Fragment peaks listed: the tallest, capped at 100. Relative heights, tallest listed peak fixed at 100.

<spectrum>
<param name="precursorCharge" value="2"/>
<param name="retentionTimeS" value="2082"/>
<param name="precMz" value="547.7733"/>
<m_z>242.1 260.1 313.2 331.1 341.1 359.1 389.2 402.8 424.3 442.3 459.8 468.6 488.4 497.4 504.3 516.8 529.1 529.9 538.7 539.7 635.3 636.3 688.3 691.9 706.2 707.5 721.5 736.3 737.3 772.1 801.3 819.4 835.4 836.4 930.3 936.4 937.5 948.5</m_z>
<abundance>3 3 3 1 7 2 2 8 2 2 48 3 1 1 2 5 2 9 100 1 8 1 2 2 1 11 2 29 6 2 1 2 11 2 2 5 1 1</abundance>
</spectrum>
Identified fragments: 389.2: y3; 504.3: y4; 635.3: y5; 736.3: y6; 835.4: y7; 936.4: y8; 468.6: y8(2+); 260.1: b3; 359.1: b4; 819.4: b8; 459.8: y8-H2O(2+); 242.1: b3-H2O; 341.1: b4-H2O; 538.7: parent-H2O(2+); 636.3: y5 iso1; 737.3: y6 iso1; 836.4: y7 iso1; 937.5: y8 iso1
Possible sequences:
#1 TGTVTMDIEK, probability 99%
PTMs: none | Molecular formula: C45H79N11O18S | Monoisotopic mass: 1093.5325 Da | Mass error: -0.4 ppm | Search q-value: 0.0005

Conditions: The peptides result from digestion with trypsin. Tandem mass spectra were obtained on LTQ Orbitrap Velos by means of CID fragmentation. Fragments were measured at unit resolution, so match them within 0.5 m/z.